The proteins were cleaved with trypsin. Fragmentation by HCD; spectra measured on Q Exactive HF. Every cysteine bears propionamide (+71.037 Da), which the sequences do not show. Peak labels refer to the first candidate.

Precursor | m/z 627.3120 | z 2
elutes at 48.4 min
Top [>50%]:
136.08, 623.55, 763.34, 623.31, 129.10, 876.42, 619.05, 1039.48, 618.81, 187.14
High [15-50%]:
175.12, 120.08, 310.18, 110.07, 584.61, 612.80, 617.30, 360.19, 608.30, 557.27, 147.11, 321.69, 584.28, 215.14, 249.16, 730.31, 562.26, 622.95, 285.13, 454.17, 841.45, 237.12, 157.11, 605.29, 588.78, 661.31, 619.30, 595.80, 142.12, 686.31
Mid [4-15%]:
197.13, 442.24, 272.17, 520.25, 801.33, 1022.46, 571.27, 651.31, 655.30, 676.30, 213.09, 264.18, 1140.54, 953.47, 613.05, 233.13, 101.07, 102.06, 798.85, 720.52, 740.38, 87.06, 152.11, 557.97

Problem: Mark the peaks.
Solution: [(147.11, "y1"), (310.18, "y2"), (562.26, "y4"), (676.30, "y5"), (763.34, "y6"), (876.42, "y7"), (1039.48, "y8"), (520.25, "y8²⁺"), (1140.54, "y9"), (215.14, "b2"), (129.10, "y1-H2O"), (1022.46, "y8-NH3"), (197.13, "b2-H2O"), (360.19, "b3-H2O"), (187.14, "a2"), (618.81, "precursor-NH3²⁺"), (454.17, "internal SNHD"), (87.06, "Imm-N"), (110.07, "Imm-H"), (136.08, "Imm-Y")]

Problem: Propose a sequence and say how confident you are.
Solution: LTYLSNHDYK, almost certain, 99%

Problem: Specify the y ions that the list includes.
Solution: y1, y2, y4, y5, y6, y7, y8 and y9.

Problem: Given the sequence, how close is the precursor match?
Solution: Calculation gives m/z 627.3117, hence an error of +0.5 ppm.